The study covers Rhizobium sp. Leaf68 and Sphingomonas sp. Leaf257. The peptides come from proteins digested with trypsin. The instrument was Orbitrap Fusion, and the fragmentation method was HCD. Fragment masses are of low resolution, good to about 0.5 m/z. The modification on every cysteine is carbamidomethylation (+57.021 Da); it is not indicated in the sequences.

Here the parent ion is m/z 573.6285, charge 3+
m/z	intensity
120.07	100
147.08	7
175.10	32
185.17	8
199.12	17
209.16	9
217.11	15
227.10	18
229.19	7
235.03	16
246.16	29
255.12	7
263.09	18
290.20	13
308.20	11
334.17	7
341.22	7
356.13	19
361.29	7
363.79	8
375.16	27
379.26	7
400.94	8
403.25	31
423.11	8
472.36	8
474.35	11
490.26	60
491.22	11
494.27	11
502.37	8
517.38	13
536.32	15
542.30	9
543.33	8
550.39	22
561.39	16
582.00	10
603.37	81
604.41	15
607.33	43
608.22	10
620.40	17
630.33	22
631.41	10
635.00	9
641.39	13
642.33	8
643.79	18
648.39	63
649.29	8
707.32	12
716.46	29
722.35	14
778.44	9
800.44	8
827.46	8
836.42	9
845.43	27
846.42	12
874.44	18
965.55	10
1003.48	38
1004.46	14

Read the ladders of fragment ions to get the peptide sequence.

The precursor has m/z 573.6285 and charge 3+, which gives a neutral mass of 1717.864 Da.

The y ions, taken from the C-terminus, build up from water plus a proton (19.018):
y1 175.10: +156.08 = R
y2 246.16: +71.06 = A
y3 375.16: +129.00 = E
y4 490.26: +115.10 = D
y5 603.37: +113.11 = L/I
y6 716.46: +113.09 = L/I
y7 845.43: +128.97 = E
Intact peptide (MH+) less the final y ion: 873.44 = a stretch that the mass alone does not identify

Reading from the N-terminal end, the b series starts at a proton (1.007):
b? 361.29: +360.28 = a stretch that the mass alone does not identify
b? 474.35: +113.06 = L/I
b? 561.39: +87.04 = S
b? 648.39: +87.00 = S
b? 874.44: +226.05 = a gap consistent with E + P, or L/I + L/I
b? 1003.48: +129.04 = E

These steps get as far as [360.28 Da]LSS[226.05 Da]ELLDEAR, leaving the gaps open. L = Leu or Ile.

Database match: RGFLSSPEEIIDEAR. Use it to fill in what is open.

360.28: RGF, 360.191 by calculation
226.05: PE, 226.095 by calculation
Calculated mass 1717.864 Da; observed 1717.864 Da.

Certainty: high, 99%
Assigned peaks: y1 175.10; y2 246.16; y3 375.16; y4 490.26; y5 603.37; y6 716.46; y7 845.43; y7^2+ 423.11; y9^2+ 536.32; b3 361.29; b4 474.35; b5 561.39; b6 648.39; b8 874.44; b9 1003.48; b9^2+ 502.37; y2-NH3 229.19; y4-H2O 472.36; y7-H2O 827.46; b6-H2O 630.33; a6 620.40; Imm-F 120.07; y4 13C 491.22; y5 13C 604.41; b6-H2O 13C 631.41; b6 13C 649.29; y7 13C 846.42; b9 13C 1004.46